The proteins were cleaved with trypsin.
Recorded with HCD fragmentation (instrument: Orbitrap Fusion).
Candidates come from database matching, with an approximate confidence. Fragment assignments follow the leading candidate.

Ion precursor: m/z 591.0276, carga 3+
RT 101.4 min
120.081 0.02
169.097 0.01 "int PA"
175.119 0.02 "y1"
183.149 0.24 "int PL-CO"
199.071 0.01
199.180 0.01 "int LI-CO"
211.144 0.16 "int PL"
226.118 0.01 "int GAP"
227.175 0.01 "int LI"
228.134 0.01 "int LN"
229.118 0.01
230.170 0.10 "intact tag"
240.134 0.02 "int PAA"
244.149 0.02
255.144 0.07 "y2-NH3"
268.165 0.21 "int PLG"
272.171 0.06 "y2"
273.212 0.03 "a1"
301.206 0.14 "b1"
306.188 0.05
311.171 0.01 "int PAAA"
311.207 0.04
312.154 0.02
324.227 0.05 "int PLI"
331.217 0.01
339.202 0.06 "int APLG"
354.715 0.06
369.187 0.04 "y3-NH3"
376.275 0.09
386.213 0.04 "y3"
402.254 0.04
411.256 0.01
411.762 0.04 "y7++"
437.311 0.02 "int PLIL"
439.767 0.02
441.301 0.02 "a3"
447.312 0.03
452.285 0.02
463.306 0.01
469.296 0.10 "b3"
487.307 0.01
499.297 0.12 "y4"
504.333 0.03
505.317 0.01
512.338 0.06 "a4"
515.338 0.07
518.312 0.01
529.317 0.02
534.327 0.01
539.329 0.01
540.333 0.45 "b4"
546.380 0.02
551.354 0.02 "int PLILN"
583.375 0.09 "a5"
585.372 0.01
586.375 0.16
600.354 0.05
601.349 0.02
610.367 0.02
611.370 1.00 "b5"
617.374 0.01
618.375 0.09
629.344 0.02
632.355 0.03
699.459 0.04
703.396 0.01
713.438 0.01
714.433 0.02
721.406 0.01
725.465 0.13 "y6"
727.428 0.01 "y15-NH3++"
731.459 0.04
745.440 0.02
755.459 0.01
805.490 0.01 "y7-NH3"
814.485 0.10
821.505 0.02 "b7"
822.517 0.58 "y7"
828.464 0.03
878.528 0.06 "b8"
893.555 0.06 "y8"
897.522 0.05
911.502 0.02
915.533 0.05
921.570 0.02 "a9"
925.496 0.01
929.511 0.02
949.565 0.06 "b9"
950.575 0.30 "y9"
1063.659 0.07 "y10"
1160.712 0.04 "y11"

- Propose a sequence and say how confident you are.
  (tmt)-APAAAPLGAPLILNPR, probability 0.99